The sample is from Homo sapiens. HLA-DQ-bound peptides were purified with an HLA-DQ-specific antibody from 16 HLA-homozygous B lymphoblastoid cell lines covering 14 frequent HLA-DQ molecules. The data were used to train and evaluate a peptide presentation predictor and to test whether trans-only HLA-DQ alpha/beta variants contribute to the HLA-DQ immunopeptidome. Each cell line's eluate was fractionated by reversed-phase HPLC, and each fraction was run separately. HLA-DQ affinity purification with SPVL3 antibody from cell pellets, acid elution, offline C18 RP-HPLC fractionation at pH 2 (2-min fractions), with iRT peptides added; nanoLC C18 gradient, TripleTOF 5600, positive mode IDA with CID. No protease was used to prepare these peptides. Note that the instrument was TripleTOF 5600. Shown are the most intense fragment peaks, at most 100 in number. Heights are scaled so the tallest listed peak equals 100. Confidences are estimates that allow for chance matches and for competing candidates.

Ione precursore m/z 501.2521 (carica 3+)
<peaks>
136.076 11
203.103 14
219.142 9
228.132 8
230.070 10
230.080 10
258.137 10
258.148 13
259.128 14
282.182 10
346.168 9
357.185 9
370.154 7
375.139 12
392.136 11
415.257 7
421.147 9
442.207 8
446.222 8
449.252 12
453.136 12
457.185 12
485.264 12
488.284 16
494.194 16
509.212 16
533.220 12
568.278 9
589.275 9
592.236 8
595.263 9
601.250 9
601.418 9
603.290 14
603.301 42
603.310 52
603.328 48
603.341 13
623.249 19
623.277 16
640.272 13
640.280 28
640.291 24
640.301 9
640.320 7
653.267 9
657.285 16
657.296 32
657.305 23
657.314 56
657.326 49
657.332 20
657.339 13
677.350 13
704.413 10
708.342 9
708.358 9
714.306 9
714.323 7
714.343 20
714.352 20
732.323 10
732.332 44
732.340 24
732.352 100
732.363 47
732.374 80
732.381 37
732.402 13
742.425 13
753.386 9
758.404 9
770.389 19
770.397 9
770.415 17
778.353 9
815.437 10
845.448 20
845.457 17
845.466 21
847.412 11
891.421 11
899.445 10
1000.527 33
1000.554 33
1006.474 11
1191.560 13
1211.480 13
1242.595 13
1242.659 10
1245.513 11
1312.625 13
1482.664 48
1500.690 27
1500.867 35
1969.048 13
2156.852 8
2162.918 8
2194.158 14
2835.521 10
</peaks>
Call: KNNWNIEDNNIK [99%]
Theoretical neutral mass: 1500.7321 Da
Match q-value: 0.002
Protein's organism: Homo sapiens
Precursor neutral mass: 1500.734 Da
Stretches of unproven order: K1-N3, W4-N5, N9-K12
Annotated peaks: {"357.19": "b_3", "488.28": "y_4", "603.31": "y_5", "640.28": "b_5-17", "657.31": "b_5", "714.34": "y_6-18", "732.35": "y_6", "753.39": "b_6-17", "770.40": "b_6", "845.45": "y_7", "899.45": "b_7"}